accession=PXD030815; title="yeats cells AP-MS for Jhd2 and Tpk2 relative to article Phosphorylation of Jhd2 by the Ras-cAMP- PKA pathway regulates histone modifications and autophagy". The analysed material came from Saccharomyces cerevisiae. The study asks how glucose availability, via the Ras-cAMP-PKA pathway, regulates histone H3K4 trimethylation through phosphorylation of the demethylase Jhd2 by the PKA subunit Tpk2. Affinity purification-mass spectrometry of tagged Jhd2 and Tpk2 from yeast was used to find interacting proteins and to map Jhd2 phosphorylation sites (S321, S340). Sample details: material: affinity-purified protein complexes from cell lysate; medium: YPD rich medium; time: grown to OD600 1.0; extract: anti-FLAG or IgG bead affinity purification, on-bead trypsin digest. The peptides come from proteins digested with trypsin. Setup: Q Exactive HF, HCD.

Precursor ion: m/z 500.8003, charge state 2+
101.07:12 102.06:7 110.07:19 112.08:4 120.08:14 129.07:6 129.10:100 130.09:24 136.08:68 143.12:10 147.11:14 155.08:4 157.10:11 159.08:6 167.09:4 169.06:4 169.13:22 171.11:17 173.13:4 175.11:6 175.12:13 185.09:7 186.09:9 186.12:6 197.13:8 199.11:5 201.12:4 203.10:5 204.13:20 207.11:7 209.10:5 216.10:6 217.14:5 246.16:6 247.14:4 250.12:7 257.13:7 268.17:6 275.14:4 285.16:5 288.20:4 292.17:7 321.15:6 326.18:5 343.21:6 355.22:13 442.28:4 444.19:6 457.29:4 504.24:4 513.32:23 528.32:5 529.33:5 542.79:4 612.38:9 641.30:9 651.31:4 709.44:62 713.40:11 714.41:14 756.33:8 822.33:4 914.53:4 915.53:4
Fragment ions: 136.08 imm(Y), 175.12 y1, 246.16 y2, 268.17 int. PVA, 275.14 b2-17, 292.17 b2, 326.18 y3-17, 343.21 y3, 355.22 y7^2, 442.28 y4, 513.32 y5, 612.38 y6, 709.44 y7
Candidates, best first:
1. YKPVAVPAR (confidence 0.99)
Elemental formula: C47H77N13O11; Calculated monoisotopic mass: 999.5866 Da; Precursor mass error: -0.5 ppm; Intensity explained: 31%; Bond coverage: 7 of 8; Neutral mass: 999.586 Da; Order not fixed by the main ion series: Y1-K2